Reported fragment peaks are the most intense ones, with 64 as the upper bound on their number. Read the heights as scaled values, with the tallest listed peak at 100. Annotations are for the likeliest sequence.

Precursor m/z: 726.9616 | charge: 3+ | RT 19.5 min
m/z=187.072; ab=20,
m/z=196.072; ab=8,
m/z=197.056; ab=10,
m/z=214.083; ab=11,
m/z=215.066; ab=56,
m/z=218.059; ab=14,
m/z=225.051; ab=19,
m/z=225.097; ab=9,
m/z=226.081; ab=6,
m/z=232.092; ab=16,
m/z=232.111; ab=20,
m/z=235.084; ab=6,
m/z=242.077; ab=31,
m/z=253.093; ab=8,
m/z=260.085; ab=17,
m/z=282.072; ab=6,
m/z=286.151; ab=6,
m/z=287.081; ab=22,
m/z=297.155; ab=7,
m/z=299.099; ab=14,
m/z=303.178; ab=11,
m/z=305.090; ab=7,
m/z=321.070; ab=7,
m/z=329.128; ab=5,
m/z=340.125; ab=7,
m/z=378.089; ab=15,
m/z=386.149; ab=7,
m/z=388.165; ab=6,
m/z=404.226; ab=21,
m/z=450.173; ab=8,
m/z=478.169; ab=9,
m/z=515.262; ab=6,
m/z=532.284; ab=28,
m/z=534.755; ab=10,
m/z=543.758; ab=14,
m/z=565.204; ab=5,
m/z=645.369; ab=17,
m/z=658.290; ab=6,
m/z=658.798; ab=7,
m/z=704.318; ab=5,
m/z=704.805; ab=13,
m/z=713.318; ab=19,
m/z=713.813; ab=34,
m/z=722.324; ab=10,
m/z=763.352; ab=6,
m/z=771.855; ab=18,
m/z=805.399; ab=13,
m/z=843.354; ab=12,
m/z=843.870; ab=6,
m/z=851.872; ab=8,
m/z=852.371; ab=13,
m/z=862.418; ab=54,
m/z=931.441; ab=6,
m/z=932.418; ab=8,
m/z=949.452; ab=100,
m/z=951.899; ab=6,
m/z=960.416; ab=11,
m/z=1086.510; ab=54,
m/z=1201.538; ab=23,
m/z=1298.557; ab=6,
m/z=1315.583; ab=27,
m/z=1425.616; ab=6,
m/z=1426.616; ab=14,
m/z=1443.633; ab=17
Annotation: 303.178 -> y(2); 404.226 -> y(3); 532.284 -> y(4); 645.369 -> y(5); 805.399 -> y(6); 862.418 -> y(7); 949.452 -> y(8); 1086.510 -> y(9); 543.758 -> y(9) 2+; 1201.538 -> y(10); 1315.583 -> y(11); 658.290 -> y(11) 2+; 1443.633 -> y(12); 722.324 -> y(12) 2+; 771.855 -> y(13) 2+; 851.872 -> y(14) 2+; 260.085 -> b(2); 286.151 -> y(2)-NH3; 515.262 -> y(4)-NH3; 931.441 -> y(8)-H2O; 932.418 -> y(8)-NH3; 534.755 -> y(9)-H2O 2+; 1298.557 -> y(11)-NH3; 1425.616 -> y(12)-H2O; 1426.616 -> y(12)-NH3; 713.318 -> y(12)-H2O 2+; 713.813 -> y(12)-NH3 2+; 763.352 -> y(13)-NH3 2+; 843.354 -> y(14)-NH3 2+; 242.077 -> b(2)-H2O; 299.099 -> b(3)-H2O; 232.092 -> a(2); 218.059 -> int. GC(+57.02); 225.097 -> int. HS; 253.093 -> int. DH; 287.081 -> int. SGC(+57.02)-H2O; 305.090 -> int. SGC(+57.02); 321.070 -> int. C(+57.02)C(+57.02); 340.125 -> int. DHS; 378.089 -> int. GC(+57.02)C(+57.02); 388.165 -> int. C(+57.02)VQ; 852.371 -> y(14) 2+ iso1
Match: (+57.02)-DSGC(+57.02)C(+57.02)VQNDHSGC(+57.02)IQTQR, moderate; or D(+57.02)SGC(+57.02)C(+57.02)VQNDHSGC(+57.02)IQTQR, very weak
Same sequence; the site is what is uncertain.

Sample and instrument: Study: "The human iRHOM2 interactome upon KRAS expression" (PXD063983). Species of origin: Homo sapiens. Experimental condition: material: cells (anti-HA immunoprecipitate); genotype: HA-iRhom2 wild type; treatment: KRAS G12V expression; medium: DMEM high glucose with 10% FBS; extract: anti-HA pull-down, on-bead tryptic digest. Proteins were subjected to digestion with trypsin. How were the spectra acquired? On Q Exactive, using HCD.